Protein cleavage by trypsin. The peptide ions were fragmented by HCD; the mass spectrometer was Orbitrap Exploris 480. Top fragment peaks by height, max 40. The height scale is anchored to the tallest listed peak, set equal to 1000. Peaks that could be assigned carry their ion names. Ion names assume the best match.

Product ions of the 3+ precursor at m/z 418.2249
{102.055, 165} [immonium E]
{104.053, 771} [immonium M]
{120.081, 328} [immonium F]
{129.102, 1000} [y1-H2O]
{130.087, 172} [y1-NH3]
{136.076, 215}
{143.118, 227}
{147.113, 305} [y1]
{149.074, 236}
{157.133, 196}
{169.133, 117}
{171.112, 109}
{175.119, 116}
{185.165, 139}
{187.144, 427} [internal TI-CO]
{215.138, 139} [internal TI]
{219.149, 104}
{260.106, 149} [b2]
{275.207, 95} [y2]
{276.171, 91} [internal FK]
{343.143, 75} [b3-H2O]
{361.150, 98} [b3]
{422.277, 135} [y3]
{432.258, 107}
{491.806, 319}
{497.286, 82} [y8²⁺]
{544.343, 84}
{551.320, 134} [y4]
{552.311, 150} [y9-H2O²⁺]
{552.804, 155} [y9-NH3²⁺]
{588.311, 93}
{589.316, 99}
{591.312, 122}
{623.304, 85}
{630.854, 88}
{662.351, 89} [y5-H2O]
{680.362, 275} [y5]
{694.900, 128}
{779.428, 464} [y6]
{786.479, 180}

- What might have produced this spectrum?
  MQTIVEEFKK
P(correct): 99%

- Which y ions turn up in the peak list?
  y1, y2, y3, y4, y5, y6 and y8.

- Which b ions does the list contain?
  b2 and b3.

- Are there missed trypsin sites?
  The enzyme failed to cut after K9, giving a count of 1.